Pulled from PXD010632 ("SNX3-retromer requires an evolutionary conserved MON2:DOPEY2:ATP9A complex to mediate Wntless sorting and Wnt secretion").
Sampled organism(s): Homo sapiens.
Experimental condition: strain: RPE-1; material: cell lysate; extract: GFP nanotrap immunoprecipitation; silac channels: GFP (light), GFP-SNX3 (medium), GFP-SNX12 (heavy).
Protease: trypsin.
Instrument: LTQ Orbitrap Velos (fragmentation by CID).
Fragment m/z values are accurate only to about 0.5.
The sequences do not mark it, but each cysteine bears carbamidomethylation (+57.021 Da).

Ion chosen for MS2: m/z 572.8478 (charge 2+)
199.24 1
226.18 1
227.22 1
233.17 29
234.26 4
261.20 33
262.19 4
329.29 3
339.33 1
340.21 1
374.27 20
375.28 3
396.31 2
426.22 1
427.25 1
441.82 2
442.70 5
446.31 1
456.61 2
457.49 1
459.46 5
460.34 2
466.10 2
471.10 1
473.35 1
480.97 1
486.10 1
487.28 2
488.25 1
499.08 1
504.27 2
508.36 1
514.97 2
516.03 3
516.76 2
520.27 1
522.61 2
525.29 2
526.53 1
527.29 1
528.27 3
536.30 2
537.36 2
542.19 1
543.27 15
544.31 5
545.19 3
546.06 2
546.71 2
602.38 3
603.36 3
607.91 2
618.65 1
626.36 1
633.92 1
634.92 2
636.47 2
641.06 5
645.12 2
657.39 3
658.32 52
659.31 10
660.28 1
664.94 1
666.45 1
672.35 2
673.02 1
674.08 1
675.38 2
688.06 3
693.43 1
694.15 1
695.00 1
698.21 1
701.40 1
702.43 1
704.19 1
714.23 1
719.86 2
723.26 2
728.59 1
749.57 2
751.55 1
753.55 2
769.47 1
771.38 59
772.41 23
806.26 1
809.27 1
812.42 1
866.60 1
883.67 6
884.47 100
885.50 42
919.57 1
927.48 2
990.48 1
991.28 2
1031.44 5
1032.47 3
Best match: LFLIDFGLAK[+8.0142], almost certain
Mods: a heavy SILAC label on K10
Molecular formula: C51[13C]6H89N9[15N]2O13
Theoretical neutral mass: 1143.6783 Da
Precursor mass error: +2.4 ppm
Share of listed intensity explained: 72%
Backbone bonds with an ion: 5 of 9
Precursor neutral mass: 1143.681 Da
Order not shown by the fragments: L1-F2, G7-K10
Peak identities:
233.17,a2
261.20,b2
374.27,b3
375.28,b3 M+1
396.31,y4
442.70,y8^2
487.28,b4
543.27,y5
544.31,y5 M+1
602.38,b5
658.32,y6
659.31,y6 M+1
771.38,y7
772.41,y7 M+1
884.47,y8
885.50,y8 M+1